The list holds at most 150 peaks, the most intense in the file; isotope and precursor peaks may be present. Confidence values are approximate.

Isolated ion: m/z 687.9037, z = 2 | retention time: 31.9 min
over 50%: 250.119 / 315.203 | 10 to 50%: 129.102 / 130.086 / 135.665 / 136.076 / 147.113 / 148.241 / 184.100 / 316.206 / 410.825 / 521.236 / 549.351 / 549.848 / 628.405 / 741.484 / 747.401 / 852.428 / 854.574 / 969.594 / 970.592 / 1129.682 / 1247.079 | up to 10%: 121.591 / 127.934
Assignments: 147.113 -> y1, 315.203 -> y3, 628.405 -> y6, 741.484 -> y7, 854.574 -> y8, 969.594 -> y9, 549.351 -> y10++, 521.236 -> b4, 747.401 -> b6, 129.102 -> y1-H2O, 130.086 -> y1-NH3, 250.119 -> a2, 136.076 -> imm(Y), 316.206 -> y3 isotope, 549.848 -> y10++ isotope, 970.592 -> y9 isotope
Top candidate: NYKDLIITVPAK - 0.99
Elemental formula: C64H107N15O18
Calculated monoisotopic mass: 1373.7919 Da
Error: +0.7 ppm
Explained intensity: 80%
Bond coverage: 7 of 11
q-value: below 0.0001
From protein: Uncharacterized protein (Fjoh_3953, A5FCV8)
Measured neutral mass: 1373.793 Da

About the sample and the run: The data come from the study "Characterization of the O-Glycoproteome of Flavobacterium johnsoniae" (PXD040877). The specimen is from Flavobacterium johnsoniae UW101. Experimental condition: strain: UW101; extract: SDS-PAGE gel bands, trypsin digest. Proteolysis: trypsin. These spectra were measured on Orbitrap Fusion Lumos.